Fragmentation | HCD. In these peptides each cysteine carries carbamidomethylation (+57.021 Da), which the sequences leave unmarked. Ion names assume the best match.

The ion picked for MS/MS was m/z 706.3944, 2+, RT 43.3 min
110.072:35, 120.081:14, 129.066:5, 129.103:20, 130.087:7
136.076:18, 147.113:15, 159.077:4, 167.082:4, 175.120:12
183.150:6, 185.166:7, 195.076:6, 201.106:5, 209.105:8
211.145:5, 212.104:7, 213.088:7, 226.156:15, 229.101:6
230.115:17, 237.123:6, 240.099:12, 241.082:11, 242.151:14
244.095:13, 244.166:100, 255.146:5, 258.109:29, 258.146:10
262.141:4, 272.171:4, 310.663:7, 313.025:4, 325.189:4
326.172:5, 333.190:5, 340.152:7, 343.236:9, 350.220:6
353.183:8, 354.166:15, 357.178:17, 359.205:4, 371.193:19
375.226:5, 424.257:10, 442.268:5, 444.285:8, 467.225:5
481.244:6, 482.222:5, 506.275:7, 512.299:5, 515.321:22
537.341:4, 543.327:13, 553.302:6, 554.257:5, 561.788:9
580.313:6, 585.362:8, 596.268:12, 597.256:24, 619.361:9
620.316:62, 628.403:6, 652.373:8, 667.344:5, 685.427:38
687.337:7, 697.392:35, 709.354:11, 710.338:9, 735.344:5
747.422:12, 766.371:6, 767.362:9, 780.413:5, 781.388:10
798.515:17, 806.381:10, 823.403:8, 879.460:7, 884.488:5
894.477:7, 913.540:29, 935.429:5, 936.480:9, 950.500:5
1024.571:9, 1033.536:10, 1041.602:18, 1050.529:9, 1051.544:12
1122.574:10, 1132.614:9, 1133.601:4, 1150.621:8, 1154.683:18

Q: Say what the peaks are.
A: 147.11 y1 | 244.17 y2 | 343.24 y3 | 444.29 y4 | 515.32 y5 | 628.40 y6 | 685.43 y7 | 798.52 y8 | 913.54 y9 | 1041.60 y10 | 1154.68 y11 | 258.11 b2 | 371.19 b3 | 129.10 y1-H2O | 130.09 y1-NH3 | 226.16 y2-H2O | 1024.57 y10-NH3 | 512.30 y10-H2O^2 | 240.10 b2-H2O | 241.08 b2-NH3 | 353.18 b3-H2O | 354.17 b3-NH3 | 481.24 b4-H2O | 482.22 b4-NH3 | 596.27 b5-H2O | 597.26 b5-NH3 | 709.35 b6-H2O | 710.34 b6-NH3 | 766.37 b7-H2O | 767.36 b7-NH3 | 879.46 b8-H2O | 950.50 b9-H2O | 1051.54 b10-H2O | 1150.62 b11-H2O | 230.12 a2 | 697.39 precursor-H2O^2 | 242.15 int(LQ) | 244.10 int(QD) | 357.18 int(LQD)

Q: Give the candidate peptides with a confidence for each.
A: QELQDLGIATVPK (99%)

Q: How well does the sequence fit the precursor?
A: +1.7 ppm, based on a calculated m/z of 706.3932.

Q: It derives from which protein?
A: Leupaxin (LPXN, O60711), residues 137 to 149.

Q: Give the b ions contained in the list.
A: b2 and b3.

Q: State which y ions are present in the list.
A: y1, y2, y3, y4, y5, y6, y7, y8, y9, y10 and y11.